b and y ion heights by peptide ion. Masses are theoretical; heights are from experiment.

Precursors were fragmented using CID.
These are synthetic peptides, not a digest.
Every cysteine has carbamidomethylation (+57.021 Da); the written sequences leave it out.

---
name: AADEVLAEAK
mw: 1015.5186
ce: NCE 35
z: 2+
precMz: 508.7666
masses: [218.150, 258.108, 347.193, 387.151, 418.230, 437.729, 473.248, 486.219, 531.314, 599.304, 630.382, 670.341, 759.425, 799.383, 870.420, 874.452, 945.489]
heights: [17, 14, 37, 26, 66, 20, 5, 52, 89, 47, 46, 33, 24, 29, 13, 100, 3]
label: ["y2", "b3", "y3", "b4", "y4", "y8 2+", "y9 2+", "b5", "y5", "b6", "y6", "b7", "y7", "b8", "b9", "y8", "y9"]

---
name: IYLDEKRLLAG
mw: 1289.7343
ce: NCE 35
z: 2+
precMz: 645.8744
masses: [260.160, 277.155, 329.224, 373.245, 381.705, 390.239, 393.745, 451.259, 459.756, 505.266, 507.801, 516.298, 529.346, 572.840, 589.332, 608.358, 634.308, 657.441, 762.403, 786.483, 901.510, 918.504, 1014.594, 1031.588, 1144.672, 1177.658]
heights: [3, 38, 2, 2, 6, 7, 14, 13, 3, 12, 100, 19, 35, 39, 61, 68, 6, 29, 2, 36, 61, 15, 58, 18, 2, 5]
label: ["y3", "b2", "y6 2+", "y4", "b6 2+", "b3", "y7 2+", "y8 2+", "b7 2+", "b4", "y9 2+", "b8 2+", "y5", "b9 2+", "y10 2+", "b10 2+", "b5", "y6", "b6", "y7", "y8", "b7", "y9", "b8", "b9", "y10"]

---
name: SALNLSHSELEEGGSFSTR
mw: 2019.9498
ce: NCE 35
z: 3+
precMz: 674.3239
masses: [276.167, 327.664, 363.199, 405.709, 420.696, 470.230, 485.217, 499.287, 510.267, 526.772, 541.759, 586.320, 591.293, 597.299, 649.797, 654.321, 655.815, 684.326, 711.342, 712.836, 718.326, 723.378, 756.352, 761.842, 810.410, 818.384, 829.886, 840.385, 873.402, 875.406, 923.926, 931.948, 939.453, 967.466, 969.427, 1052.537, 1082.511, 1181.580]
heights: [8, 2, 23, 1, 6, 3, 4, 4, 34, 12, 9, 2, 58, 21, 2, 41, 100, 14, 77, 41, 8, 1, 26, 5, 1, 3, 17, 27, 25, 3, 7, 5, 17, 2, 6, 20, 2, 8]
label: ["y2", "y6 2+", "y3", "b8 2+", "y8 2+", "b9 2+", "y9 2+", "b5", "y4", "b10 2+", "y10 2+", "b6", "b11 2+", "y5", "y12 2+", "y6", "b12 2+", "b13 2+", "y7", "b14 2+", "y13 2+", "b7", "b15 2+", "y14 2+", "b8", "y15 2+", "b16 2+", "y8", "b17 2+", "y16 2+", "b18 2+", "y17 2+", "b9", "y18 2+", "y9", "b10", "y10", "b11"]

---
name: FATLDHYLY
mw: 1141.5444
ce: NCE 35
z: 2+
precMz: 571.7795
masses: [182.081, 219.113, 295.165, 320.160, 343.169, 412.203, 424.701, 433.245, 458.229, 462.727, 481.243, 498.245, 548.271, 595.287, 685.330, 710.314, 823.398, 848.394, 924.446, 961.478, 995.483]
heights: [40, 13, 18, 8, 5, 2, 18, 4, 18, 12, 47, 12, 8, 5, 24, 16, 12, 15, 45, 100, 8]
label: ["y1", "b2", "y2", "b3", "b6 2+", "y6 2+", "b7 2+", "b4", "y3", "y7 2+", "b8 2+", "y8 2+", "b5", "y4", "b6", "y5", "y6", "b7", "y7", "b8", "y8"]

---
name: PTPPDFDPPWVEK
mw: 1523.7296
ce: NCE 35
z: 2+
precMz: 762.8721
masses: [508.240, 663.822, 714.346, 755.409, 770.336, 1017.504, 1229.584, 1326.636]
heights: [1, 100, 1, 15, 2, 2, 1, 2]
label: ["b5", "y11 2+", "y12 2+", "y6", "b7", "y8", "y10", "y11"]

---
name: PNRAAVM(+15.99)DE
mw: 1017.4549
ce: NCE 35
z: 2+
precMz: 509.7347
masses: [212.103, 263.087, 305.177, 368.204, 378.695, 404.187, 410.123, 436.208, 439.241, 580.228, 609.347, 651.265, 756.382, 807.367, 871.409, 921.409]
heights: [2, 17, 2, 9, 15, 12, 25, 100, 11, 3, 43, 6, 29, 5, 4, 4]
label: ["b2", "y2", "b6 2+", "b3", "b7 2+", "y7 2+", "y3", "b8 2+", "b4", "y5", "b6", "y6", "b7", "y7", "b8", "y8"]

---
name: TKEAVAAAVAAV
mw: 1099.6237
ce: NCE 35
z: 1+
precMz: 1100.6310
masses: [501.303, 529.298, 572.340, 600.335, 671.372, 742.446, 841.478, 912.515, 983.552]
heights: [1, 3, 2, 11, 14, 25, 68, 70, 100]
label: ["y6", "b5", "y7", "b6", "b7", "y9", "b9", "b10", "b11"]

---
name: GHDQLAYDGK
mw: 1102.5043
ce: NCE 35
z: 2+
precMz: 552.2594
masses: [195.088, 204.134, 276.132, 310.115, 311.651, 319.161, 393.182, 397.706, 438.173, 450.696, 455.219, 479.207, 482.225, 523.749, 622.294, 666.346, 785.358, 794.404, 900.385, 909.431, 957.406]
heights: [26, 26, 4, 13, 4, 13, 2, 8, 13, 6, 4, 6, 26, 28, 21, 25, 15, 25, 47, 100, 9]
label: ["b2", "y2", "b5 2+", "b3", "b6 2+", "y3", "b7 2+", "y7 2+", "b4", "b8 2+", "y8 2+", "b9 2+", "y4", "y9 2+", "b6", "y6", "b7", "y7", "b8", "y8", "b9"]